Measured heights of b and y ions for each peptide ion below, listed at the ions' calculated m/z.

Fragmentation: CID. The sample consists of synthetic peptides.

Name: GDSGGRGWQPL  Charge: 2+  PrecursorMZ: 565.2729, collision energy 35
(173.056 1) <b2>
(229.155 48) <y2>
(260.088 1) <b3>
(265.620 1) <b6²⁺>
(294.130 1) <b7²⁺>
(317.109 1) <b4>
(357.213 4) <y3>
(374.131 1) <b5>
(407.222 1) <y7²⁺>
(435.733 1) <y8²⁺>
(451.199 4) <b9²⁺>
(479.249 5) <y9²⁺>
(499.726 17) <b10²⁺>
(530.232 2) <b6>
(536.762 7) <y10²⁺>
(543.293 1) <y4>
(587.253 1) <b7>
(600.314 1) <y5>
(756.415 1) <y6>
(773.333 13) <b8>
(813.437 2) <y7>
(870.458 1) <y8>
(901.391 100) <b9>
(957.490 1) <y9>
(998.444 1) <b10>
(1072.517 1) <y10>

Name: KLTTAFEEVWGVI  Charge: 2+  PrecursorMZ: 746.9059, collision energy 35
(231.170 2) <y2>
(242.186 1) <b2>
(288.192 3) <y3>
(343.234 12) <b3>
(396.219 1) <b7²⁺>
(444.282 2) <b4>
(474.271 17) <y4>
(510.274 1) <b9²⁺>
(515.319 13) <b5>
(573.340 5) <y5>
(603.314 5) <b10²⁺>
(631.824 49) <b11²⁺>
(662.387 18) <b6>
(681.359 100) <b12²⁺>
(702.382 6) <y6>
(791.430 12) <b7>
(831.425 7) <y7>
(920.472 8) <b8>
(978.493 6) <y8>
(1019.541 46) <b9>
(1049.530 2) <y9>
(1150.578 2) <y10>
(1205.620 24) <b10>
(1251.626 1) <y11>
(1262.642 20) <b11>
(1361.710 4) <b12>
(1364.710 1) <y12>

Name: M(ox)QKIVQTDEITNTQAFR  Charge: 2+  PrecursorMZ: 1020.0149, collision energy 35
(322.187 3) <y2>
(393.224 5) <y3>
(404.196 8) <b3>
(517.280 19) <b4>
(521.283 7) <y4>
(545.266 1) <b9²⁺>
(597.791 1) <y10²⁺>
(601.808 2) <b10²⁺>
(616.349 19) <b5>
(622.331 15) <y5>
(648.315 2) <y11²⁺>
(652.332 2) <b11²⁺>
(709.353 3) <b12²⁺>
(712.344 2) <y12²⁺>
(736.374 23) <y6>
(744.407 12) <b6>
(818.420 4) <y14²⁺>
(823.906 6) <b14²⁺>
(837.421 40) <y7>
(845.455 11) <b7>
(859.425 8) <b15²⁺>
(882.468 49) <y15²⁺>
(946.497 14) <y16²⁺>
(950.505 28) <y8>
(960.482 33) <b8>
(1079.548 48) <y9>
(1089.525 10) <b9>
(1194.575 25) <y10>
(1202.609 13) <b10>
(1295.623 57) <y11>
(1303.656 11) <b11>
(1417.699 11) <b12>
(1423.681 57) <y12>
(1518.747 3) <b13>
(1522.750 100) <y13>
(1635.834 46) <y14>
(1646.805 3) <b14>
(1717.843 2) <b15>
(1763.929 9) <y15>
(1864.911 7) <b16>
(1891.987 1) <y16>

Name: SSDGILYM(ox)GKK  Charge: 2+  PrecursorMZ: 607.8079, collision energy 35
(175.071 2) <b2>
(275.208 1) <y2>
(290.098 4) <b3>
(332.229 6) <y3>
(347.120 10) <b4>
(378.210 16) <y6²⁺>
(434.752 1) <y7²⁺>
(460.204 17) <b5>
(463.262 49) <y8²⁺>
(479.265 13) <y4>
(520.776 42) <y9²⁺>
(534.755 18) <b10²⁺>
(564.292 14) <y10²⁺>
(573.288 9) <b6>
(642.328 44) <y5>
(736.351 8) <b7>
(755.412 100) <y6>
(868.496 9) <y7>
(883.387 4) <b8>
(925.518 18) <y8>
(940.408 2) <b9>
(1040.544 28) <y9>
(1068.503 73) <b10>

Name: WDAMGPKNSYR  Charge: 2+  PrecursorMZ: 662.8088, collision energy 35
(302.114 8) <b2>
(334.180 1) <y5²⁺>
(338.182 2) <y2>
(373.151 16) <b3>
(382.706 3) <y6²⁺>
(411.217 11) <y7²⁺>
(425.214 5) <y3>
(476.737 12) <y8²⁺>
(494.221 1) <b9²⁺>
(504.191 2) <b4>
(512.256 100) <y9²⁺>
(539.257 8) <y4>
(561.213 3) <b5>
(569.769 17) <y10²⁺>
(575.753 1) <b10²⁺>
(667.352 1) <y5>
(764.405 20) <y6>
(786.360 2) <b7>
(821.426 46) <y7>
(900.403 1) <b8>
(952.467 12) <y8>
(987.435 1) <b9>
(1023.504 8) <y9>
(1138.531 1) <y10>
(1150.499 4) <b10>

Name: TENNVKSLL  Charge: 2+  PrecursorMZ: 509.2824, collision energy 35
(231.098 39) <b2>
(245.186 6) <y2>
(280.194 1) <y5²⁺>
(332.218 4) <y3>
(337.216 1) <y6²⁺>
(343.677 1) <b6²⁺>
(345.140 4) <b3>
(387.193 4) <b7²⁺>
(394.237 5) <y7²⁺>
(443.735 32) <b8²⁺>
(459.183 14) <b4>
(460.313 60) <y4>
(558.252 57) <b5>
(559.381 31) <y5>
(673.424 15) <y6>
(686.347 9) <b6>
(773.379 17) <b7>
(787.467 100) <y7>
(886.463 68) <b8>
(916.510 1) <y8>

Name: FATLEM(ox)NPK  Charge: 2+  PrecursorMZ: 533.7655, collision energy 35
(219.113 29) <b2>
(244.166 5) <y2>
(317.647 1) <y5²⁺>
(320.160 24) <b3>
(358.208 8) <y3>
(374.189 4) <y6²⁺>
(424.713 74) <y7²⁺>
(433.245 8) <b4>
(460.231 7) <y8²⁺>
(505.244 27) <y4>
(562.287 8) <b5>
(634.286 92) <y5>
(709.323 4) <b6>
(747.371 48) <y6>
(823.365 4) <b7>
(848.418 100) <y7>
(919.455 6) <y8>
(920.418 3) <b8>

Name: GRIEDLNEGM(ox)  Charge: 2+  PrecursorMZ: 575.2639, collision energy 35
(166.053 11) <y1>
(214.130 5) <b2>
(223.075 46) <y2>
(286.145 1) <b5²⁺>
(327.214 5) <b3>
(352.117 21) <y3>
(399.709 1) <b7²⁺>
(456.257 43) <b4>
(464.230 4) <b8²⁺>
(466.160 65) <y4>
(492.741 11) <b9²⁺>
(546.753 3) <y9²⁺>
(571.283 2) <b5>
(579.244 1) <y5>
(684.367 89) <b6>
(694.271 23) <y6>
(798.410 69) <b7>
(823.314 5) <y7>
(927.453 100) <b8>
(936.398 6) <y8>
(984.474 58) <b9>

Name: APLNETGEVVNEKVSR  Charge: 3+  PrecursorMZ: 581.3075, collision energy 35
(169.097 1) <b2>
(175.119 1) <y1>
(245.161 3) <y4²⁺>
(262.151 3) <y2>
(282.181 5) <b3>
(309.682 1) <y5²⁺>
(361.219 8) <y3>
(366.704 5) <y6²⁺>
(396.224 4) <b4>
(416.238 6) <y7²⁺>
(465.772 16) <y8²⁺>
(489.314 7) <y4>
(525.267 13) <b5>
(558.804 35) <y10²⁺>
(609.328 62) <y11²⁺>
(618.357 5) <y5>
(626.314 2) <b6>
(673.849 35) <y12²⁺>
(683.336 2) <b7>
(691.352 1) <b13²⁺>
(730.871 100) <y13²⁺>
(732.400 39) <y6>
(740.886 7) <b14²⁺>
(784.402 2) <b15²⁺>
(787.413 100) <y14²⁺>
(812.378 9) <b8>
(831.468 7) <y7>
(835.939 8) <y15²⁺>
(911.447 9) <b9>
(930.537 3) <y8>
(1010.515 2) <b10>
(1059.579 1) <y9>
(1116.601 1) <y10>
(1124.558 1) <b11>
(1217.648 1) <y11>
(1253.601 1) <b12>
(1346.691 1) <y12>

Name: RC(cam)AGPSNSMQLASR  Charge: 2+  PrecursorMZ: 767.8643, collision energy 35
(262.151 10) <y2>
(317.139 16) <b2>
(333.188 12) <y3>
(372.166 3) <b7²⁺>
(388.176 16) <b3>
(396.705 2) <y7²⁺>
(415.682 7) <b8²⁺>
(445.198 20) <b4>
(446.272 20) <y4>
(453.727 7) <y8²⁺>
(481.203 16) <b9²⁺>
(497.243 5) <y9²⁺>
(542.250 8) <b5>
(545.232 16) <b10²⁺>
(545.769 22) <y10²⁺>
(574.280 28) <y11²⁺>
(574.331 28) <y5>
(601.774 25) <b11²⁺>
(629.282 23) <b6>
(637.292 17) <b12²⁺>
(705.371 38) <y6>
(743.325 50) <b7>
(792.403 24) <y7>
(830.357 34) <b8>
(906.446 21) <y8>
(961.398 40) <b9>
(993.478 8) <y9>
(1089.456 49) <b10>
(1090.531 49) <y10>
(1147.552 48) <y11>
(1202.541 54) <b11>
(1218.590 70) <y12>
(1273.578 44) <b12>
(1360.610 70) <b13>
(1378.620 100) <y13>